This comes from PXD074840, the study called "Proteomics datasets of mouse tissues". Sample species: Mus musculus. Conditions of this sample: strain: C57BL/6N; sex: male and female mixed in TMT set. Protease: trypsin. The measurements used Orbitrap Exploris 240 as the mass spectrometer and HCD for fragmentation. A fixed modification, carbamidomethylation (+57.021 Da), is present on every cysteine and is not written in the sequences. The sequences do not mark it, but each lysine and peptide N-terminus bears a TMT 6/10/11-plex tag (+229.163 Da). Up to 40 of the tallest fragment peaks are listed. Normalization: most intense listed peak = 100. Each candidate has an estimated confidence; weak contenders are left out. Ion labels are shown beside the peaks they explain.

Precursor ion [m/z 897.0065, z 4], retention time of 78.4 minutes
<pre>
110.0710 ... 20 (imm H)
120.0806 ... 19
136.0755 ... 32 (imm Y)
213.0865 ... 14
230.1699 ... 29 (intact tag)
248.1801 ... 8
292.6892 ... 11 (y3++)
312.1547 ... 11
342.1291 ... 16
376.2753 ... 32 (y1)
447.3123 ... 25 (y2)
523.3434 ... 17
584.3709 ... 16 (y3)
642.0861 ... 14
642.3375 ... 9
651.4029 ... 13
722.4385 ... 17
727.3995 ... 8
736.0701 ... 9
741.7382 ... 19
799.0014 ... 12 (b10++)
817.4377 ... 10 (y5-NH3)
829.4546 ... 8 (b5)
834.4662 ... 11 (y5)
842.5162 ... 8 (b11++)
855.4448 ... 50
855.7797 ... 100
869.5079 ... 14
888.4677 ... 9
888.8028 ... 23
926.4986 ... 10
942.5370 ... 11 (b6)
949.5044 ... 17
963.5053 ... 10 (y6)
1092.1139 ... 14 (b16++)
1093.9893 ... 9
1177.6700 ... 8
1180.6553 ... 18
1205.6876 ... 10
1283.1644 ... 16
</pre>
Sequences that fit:
- VLEEELLALKSPSAEDVAGVLESYHAK	90%
PTMs: only the fixed ones
Elemental formula: C153[13C]12H269N34[15N]3O50
Calculated monoisotopic mass: 3583.9958 Da
Mass error: +0.3 ppm
Bonds covered: 10 of 26
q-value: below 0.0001
Protein match: 3-hydroxyisobutyryl-CoA hydrolase, mitochondrial (Hibch, Q8QZS1)
Location: 223-249
Organism: Mus musculus
Probably co-isolated: ELEKDLIDRHGEEVTPEDVLSAAMYPDVFAQFK (5+), giving 523.3434 y2 | 651.4029 y3 | 722.4385 y4 | 869.5079 y5 | 1180.6553 y8